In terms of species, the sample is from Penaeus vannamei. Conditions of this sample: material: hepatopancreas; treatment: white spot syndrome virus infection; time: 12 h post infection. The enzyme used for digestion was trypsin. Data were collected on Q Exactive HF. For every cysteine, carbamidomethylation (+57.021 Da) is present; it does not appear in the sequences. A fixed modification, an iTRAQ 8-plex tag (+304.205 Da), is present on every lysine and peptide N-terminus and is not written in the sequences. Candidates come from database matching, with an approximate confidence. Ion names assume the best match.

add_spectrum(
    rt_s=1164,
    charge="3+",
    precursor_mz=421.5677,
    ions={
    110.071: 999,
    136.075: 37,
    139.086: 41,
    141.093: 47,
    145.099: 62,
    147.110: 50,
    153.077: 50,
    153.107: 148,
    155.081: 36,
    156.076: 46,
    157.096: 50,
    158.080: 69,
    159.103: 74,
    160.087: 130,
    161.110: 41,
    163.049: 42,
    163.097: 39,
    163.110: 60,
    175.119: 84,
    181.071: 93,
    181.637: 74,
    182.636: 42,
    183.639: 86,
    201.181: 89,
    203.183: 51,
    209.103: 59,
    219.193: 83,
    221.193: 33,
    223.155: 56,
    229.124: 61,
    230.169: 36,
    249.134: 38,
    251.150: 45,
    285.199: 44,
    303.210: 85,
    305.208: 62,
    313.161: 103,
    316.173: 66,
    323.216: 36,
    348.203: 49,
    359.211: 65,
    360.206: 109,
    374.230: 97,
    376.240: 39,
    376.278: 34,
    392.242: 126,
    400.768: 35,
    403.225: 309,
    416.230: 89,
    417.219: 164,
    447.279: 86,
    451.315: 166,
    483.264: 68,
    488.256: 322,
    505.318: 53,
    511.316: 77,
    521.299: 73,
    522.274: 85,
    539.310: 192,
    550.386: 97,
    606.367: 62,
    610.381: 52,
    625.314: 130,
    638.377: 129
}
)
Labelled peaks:
ion	m/z
H immonium	110.07
y1	175.12
int HA	209.10
y6^2	313.16
b1	392.24
y4	417.22
y5	488.26
a2	511.32
b2-H2O	521.30
b2	539.31
a3	610.38
y6	625.31
b3	638.38
Suggested sequence: SFVHAGQGR
Match confidence: 0.99
Formula: C48[13C]7H87N18[15N]O15
Error: -1.7 ppm
Explained intensity: 41%
Cleavages seen: 6 of 8
Order not shown by the fragments: G6-G8